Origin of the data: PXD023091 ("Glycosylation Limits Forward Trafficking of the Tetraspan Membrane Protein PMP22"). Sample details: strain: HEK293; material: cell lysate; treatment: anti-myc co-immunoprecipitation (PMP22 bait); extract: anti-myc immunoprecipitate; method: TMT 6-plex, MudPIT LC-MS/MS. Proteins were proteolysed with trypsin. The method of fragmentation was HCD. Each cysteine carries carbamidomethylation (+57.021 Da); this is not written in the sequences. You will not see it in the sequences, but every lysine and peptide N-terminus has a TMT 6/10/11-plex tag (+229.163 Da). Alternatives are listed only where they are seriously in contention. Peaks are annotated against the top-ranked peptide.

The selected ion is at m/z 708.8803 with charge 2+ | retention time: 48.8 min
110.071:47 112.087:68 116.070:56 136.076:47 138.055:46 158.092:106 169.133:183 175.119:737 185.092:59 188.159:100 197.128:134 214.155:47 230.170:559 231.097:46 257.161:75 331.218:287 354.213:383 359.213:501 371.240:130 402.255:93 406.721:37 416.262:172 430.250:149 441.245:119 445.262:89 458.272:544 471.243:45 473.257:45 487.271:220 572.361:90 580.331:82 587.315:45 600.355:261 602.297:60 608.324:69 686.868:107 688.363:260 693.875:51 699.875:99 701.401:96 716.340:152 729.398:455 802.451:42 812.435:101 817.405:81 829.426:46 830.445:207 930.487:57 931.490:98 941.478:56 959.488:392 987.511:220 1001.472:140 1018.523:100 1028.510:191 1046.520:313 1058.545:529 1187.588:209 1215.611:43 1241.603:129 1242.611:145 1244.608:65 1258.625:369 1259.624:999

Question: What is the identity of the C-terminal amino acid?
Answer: The residue is arginine (R).

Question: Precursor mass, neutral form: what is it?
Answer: Multiplying (m/z − 1.00728) by 2 gives a neutral mass of 1415.746 Da.

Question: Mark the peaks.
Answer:
- 112.087: immonium R-NH3
- 158.092: y1-NH3
- 169.133: int PV-CO
- 175.119: y1
- 185.092: int SP
- 197.128: int PV
- 230.170: tag ion
- 231.097: int ET
- 257.161: y2-NH3
- 331.218: a1
- 354.213: y3-NH3
- 359.213: b1
- 371.240: y3
- 402.255: a2
- 430.250: b2
- 441.245: y4-NH3
- 458.272: y4
- 487.271: b3
- 572.361: a4
- 587.315: y5
- 600.355: b4
- 688.363: y6
- 699.875: precursor-H2O^2+
- 701.401: a5
- 729.398: b5
- 802.451: a6
- 812.435: b6-H2O
- 817.405: y7
- 830.445: b6
- 930.487: y8
- 931.490: a7
- 941.478: b7-H2O
- 959.488: b7
- 987.511: y9
- 1018.523: a8
- 1028.510: b8-H2O
- 1046.520: b8
- 1058.545: y10

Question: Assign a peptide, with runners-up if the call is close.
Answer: EAGLETESPVR
Estimated probability: 99%

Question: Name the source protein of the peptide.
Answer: Peptidyl-prolyl cis-trans isomerase FKBP11 (FKBP11, Q9NYL4), residues 26 to 36.

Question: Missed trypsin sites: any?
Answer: None were missed.